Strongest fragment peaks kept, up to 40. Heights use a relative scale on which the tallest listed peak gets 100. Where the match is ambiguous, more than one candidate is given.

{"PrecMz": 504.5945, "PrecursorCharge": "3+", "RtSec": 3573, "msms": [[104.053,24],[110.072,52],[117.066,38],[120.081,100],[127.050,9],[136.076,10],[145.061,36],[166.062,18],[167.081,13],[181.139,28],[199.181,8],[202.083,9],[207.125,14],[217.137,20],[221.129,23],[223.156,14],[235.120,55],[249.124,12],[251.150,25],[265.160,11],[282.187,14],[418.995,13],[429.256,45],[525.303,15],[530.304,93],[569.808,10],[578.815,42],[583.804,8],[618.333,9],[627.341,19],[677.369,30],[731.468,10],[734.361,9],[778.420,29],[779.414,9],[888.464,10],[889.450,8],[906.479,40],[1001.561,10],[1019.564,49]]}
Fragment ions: 181.139 [y_1 +R[Label:13C(6)]], 282.187 [y_2 +T], 429.256 [y_3 +F], 530.304 [y_4 +T], 677.369 [y_5 +F], 778.420 [y_6 +T], 906.479 [y_7 +Q], 1019.564 [y_8 +L], 578.815 [y_9++ +H], 627.341 [y_10++ +P], 145.061 [b_2 +GS], 734.361 [b_7], 265.160 [y_2-NH3], 888.464 [y_7-H2O], 889.450 [y_7-NH3], 1001.561 [y_8-H2O], 569.808 [y_9-H2O++], 618.333 [y_10-H2O++], 127.050 [b_2-H2O], 117.066 [a_2], 202.083 [internal SN], 207.125 [internal PH-CO], 221.129 [internal TF-CO], 223.156 [internal HL-CO], 235.120 [internal PH], 249.124 [internal TF], 251.150 [internal HL], 110.072 [Imm-H], 120.081 [Imm-F]
Matches: {"GSNPHLQTFTFTR[Label:13C(6)]": 0.99}
PTMs: a heavy SILAC label on R13
Theoretical neutral mass: 1510.7624 Da
Matched intensity: 85%
Bond coverage: 11 of 12
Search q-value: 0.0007
Protein: Extended synaptotagmin-1 (ESYT1, Q9BSJ8)
Protein's organism: Homo sapiens
Measured neutral mass: 1510.762 Da
Residues whose order the peaks leave open: G1-S2

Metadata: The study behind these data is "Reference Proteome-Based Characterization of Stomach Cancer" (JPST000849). Species: Homo sapiens. Sample details: strain: SNU-1; material: cells; health: stomach cancer; fraction: fraction 7. Proteins were digested with trypsin. Instrument used: Q Exactive. Fragmentation used: HCD.